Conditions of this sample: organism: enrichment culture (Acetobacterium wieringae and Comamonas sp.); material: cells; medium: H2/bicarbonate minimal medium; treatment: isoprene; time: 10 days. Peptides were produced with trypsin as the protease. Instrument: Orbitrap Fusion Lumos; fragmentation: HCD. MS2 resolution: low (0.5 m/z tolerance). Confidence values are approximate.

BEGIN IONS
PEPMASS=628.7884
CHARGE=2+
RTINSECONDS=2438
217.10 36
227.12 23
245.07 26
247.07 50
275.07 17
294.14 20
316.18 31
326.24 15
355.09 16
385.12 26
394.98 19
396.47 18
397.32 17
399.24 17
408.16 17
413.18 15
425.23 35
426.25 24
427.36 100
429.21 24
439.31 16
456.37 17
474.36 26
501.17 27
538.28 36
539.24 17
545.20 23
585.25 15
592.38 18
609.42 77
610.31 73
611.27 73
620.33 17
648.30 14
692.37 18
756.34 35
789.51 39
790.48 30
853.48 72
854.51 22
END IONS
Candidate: [Gln->pyro-Glu]-QYEPFALMM[Oxidation]K
Reliability: 0.80
Other possibilities: [Gln->pyro-Glu]-QYEPFALM[Oxidation]MK, 0.20
The site of the modification is ambiguous.
What each peak is under the best match:
427.36	y7++
609.42	y5
853.48	y7
247.07	a2
538.28	y4
425.23	y3
756.34	y6
501.17	b4
854.51	y7 13C
294.14	y2
275.07	b2
408.16	y3-NH3
648.30	b5